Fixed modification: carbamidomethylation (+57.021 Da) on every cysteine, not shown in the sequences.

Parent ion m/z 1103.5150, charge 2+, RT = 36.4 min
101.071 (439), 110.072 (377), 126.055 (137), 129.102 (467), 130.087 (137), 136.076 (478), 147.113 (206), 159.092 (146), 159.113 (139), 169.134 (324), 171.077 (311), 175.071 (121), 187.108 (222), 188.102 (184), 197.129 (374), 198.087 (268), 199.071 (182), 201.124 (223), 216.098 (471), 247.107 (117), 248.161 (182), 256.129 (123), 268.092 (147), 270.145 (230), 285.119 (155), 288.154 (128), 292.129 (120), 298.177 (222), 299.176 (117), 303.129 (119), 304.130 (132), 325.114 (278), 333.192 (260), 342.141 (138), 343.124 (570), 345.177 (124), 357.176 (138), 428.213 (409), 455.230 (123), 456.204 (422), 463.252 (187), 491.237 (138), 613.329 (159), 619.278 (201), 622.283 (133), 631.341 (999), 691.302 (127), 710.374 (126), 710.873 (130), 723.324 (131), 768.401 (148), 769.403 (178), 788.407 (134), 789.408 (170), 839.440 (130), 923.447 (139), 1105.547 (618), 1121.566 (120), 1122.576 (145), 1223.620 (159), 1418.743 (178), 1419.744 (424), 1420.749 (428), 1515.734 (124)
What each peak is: 147.113: y1 +K, 333.192: y2 +W, 622.283: y5 +SSD, 723.324: y6 +T, 923.447: y8 +SL, 1515.734: y14, 199.071: b2 +[-17.0265]-QS, 691.302: b6, 129.102: y1-H2O, 130.087: y1-NH3, 171.077: a2, 285.119: a3, 101.071: imm(Q), 136.076: imm(Y), 159.092: imm(W)
Sequence: [-17.0265]-QSNSKYAASSYLSLTSSDWK
Reliability: fairly high, 90%
PTMs: cyclisation to pyroglutamate on the N-terminus; Molecular formula: C97H144N24O35; Matched intensity: 23%; Bonds covered: 7 of 19; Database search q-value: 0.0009; Measured neutral mass: 2205.015 Da; Order not shown by the fragments: Q1-S2, N3-Y6, A7-L12, S13-L14, S16-D18

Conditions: The proteins were cleaved with trypsin. The experiment used Q Exactive HF as its mass spectrometer.